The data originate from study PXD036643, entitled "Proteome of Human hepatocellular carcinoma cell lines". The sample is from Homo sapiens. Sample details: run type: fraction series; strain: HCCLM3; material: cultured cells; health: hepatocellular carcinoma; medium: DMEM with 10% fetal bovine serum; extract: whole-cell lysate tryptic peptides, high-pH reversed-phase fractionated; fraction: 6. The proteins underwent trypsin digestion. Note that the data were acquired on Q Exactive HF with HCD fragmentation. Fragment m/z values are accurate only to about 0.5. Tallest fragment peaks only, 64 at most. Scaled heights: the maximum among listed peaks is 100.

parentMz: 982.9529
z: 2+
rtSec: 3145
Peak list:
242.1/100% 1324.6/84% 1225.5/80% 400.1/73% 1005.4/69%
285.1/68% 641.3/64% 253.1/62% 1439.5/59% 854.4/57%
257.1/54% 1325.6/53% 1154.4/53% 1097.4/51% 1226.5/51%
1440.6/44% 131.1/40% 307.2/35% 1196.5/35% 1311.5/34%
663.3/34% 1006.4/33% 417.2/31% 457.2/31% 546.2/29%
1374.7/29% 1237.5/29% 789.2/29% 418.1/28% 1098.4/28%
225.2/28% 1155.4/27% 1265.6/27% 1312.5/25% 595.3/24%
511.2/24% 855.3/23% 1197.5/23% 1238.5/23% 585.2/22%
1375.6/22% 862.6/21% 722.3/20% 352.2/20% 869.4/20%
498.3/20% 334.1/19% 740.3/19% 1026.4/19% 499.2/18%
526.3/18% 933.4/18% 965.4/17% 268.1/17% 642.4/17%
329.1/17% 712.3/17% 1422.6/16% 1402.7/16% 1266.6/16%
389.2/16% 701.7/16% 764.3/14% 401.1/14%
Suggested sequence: LQFHDVAGDIFHQQC[Carbamidomethyl]K with a sodium ion in place of a proton (+21.982 Da) (unlocalised), probability 0.90
Protein: Glucose-6-phosphate 1-dehydrogenase (G6PD, P11413)
Protein's organism: Homo sapiens
Observed mass: 1963.891 Da
Peak assignments: y2 +C[Carbamidomethyl]K 307.2 | y8 1097.4 | y9 +G 1154.4 | y10 +A 1225.5 | y11 +V 1324.6 | y11 2+ 663.3 | y12 +D 1439.5 | y14 2+ +FH 862.6 | b2 +LQ 242.1 | b3 +F 389.2 | b4 +H 526.3 | b5 +D 641.3 | b6 +V 740.3 | b9 +AGD[Cation:Na] 1005.4 | b11 +IF 1265.6 | b12 +H 1402.7 | y3-H2O 417.2 | y4-NH3 546.2 | y12-NH3 1422.6 | b2-NH3 225.2 | b6-H2O 722.3 | a4 498.3 | a6 712.3 | a11 1237.5 | b5 iso1 642.4 | b9 iso1 1006.4 | y8 iso1 1098.4 | y9 iso1 1155.4 | y10 iso1 1226.5 | b11 iso1 1266.6 | y11 iso1 1325.6 | y12 iso1 1440.6